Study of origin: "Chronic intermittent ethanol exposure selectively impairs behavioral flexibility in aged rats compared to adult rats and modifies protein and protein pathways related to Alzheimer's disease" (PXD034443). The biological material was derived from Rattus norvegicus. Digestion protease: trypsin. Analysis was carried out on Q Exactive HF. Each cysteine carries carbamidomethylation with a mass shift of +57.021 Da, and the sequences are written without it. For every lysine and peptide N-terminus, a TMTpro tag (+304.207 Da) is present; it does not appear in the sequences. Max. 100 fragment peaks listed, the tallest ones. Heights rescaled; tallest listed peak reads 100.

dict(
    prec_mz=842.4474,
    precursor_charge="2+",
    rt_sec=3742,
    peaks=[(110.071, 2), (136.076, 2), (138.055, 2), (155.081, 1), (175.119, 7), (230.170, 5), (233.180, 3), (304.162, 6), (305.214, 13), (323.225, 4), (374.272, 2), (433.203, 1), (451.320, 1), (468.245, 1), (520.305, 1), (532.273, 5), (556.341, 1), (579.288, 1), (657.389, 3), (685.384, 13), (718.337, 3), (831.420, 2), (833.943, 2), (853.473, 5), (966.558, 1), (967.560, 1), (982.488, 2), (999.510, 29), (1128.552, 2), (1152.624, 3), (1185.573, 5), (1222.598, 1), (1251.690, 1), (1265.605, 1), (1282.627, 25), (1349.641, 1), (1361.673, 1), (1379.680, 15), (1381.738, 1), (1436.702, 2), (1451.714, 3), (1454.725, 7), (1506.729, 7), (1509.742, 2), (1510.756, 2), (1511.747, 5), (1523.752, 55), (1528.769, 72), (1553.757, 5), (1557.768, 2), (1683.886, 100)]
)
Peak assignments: parent 1683.886 | y9 999.510 | y12 1282.627 | b4 685.384 | intact tag 305.214 | y1 175.119 | y2 304.162 | b6 853.473 | y4 532.273 | y11 1185.573 | b9 1152.624 | y6 718.337 | a4 657.389 | y7 831.420 | y9-NH3 982.488 | a1 374.272 | y10 1128.552 | b10 1251.690 | b3 556.341 | y12-NH3 1265.605 | internal PALGE 468.245 | y3 433.203 | b7 966.558
Peptide call: PPGEPALGEVEER
Estimated confidence: 99%
Mods: only the fixed ones
Formula: C67[13C]7H119N17[15N]2O25
Monoisotopic mass: 1682.8800 Da
Precursor error: +0.1 ppm
Backbone bonds with an ion: 10 of 12
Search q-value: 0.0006
Cleavage: one end was not made by the enzyme